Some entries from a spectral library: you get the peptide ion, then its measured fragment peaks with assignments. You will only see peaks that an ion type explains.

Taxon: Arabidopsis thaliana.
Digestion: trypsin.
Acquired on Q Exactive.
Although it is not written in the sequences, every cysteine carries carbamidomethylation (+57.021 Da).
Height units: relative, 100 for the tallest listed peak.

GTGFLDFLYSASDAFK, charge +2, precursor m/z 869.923
#1 458.241(5) b_5-H2O
#2 480.247(6) y_4
#3 567.286(15) y_5
#4 638.318(13) y_6
#5 725.347(39) y_7
#6 888.415(69) y_8
#7 1001.499(51) y_9
#8 1148.570(54) y_10
#9 1263.598(100) y_11
#10 1376.684(47) y_12
Assignment confidence: confident, 99%

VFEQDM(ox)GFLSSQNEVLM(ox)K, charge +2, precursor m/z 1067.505
#1 407.239(34) y_3
#2 619.274(9) b_5
#3 685.392(10) y_6-CH4SO
#4 749.392(17) y_6
#5 758.367(11) y_13++
#6 860.415(10) y_7-NH3
#7 877.448(12) y_7
#8 900.485(21) y_8-CH4SO
#9 906.403(13) b_8-CH4SO
#10 944.419(18) y_16++
#11 964.479(45) y_8
#12 970.410(11) b_8
#13 987.518(56) y_9-CH4SO
#14 1033.492(9) y_9-H2O
#15 1035.503(13) prec-CH4SO++
#16 1051.515(100) y_9
#17 1058.503(12) prec-H2O++
#18 1083.489(9) b_9
#19 1100.597(41) y_10-CH4SO
#20 1146.579(16) y_10-H2O
#21 1164.597(79) y_10
#22 1247.667(18) y_11-CH4SO
#23 1304.692(50) y_12-CH4SO
#24 1311.666(34) y_11
#25 1368.689(66) y_12
#26 1515.721(19) y_13
#27 1566.752(62) y_14-CH4SO
#28 1630.743(57) y_14
Assignment confidence: fairly confident, 90%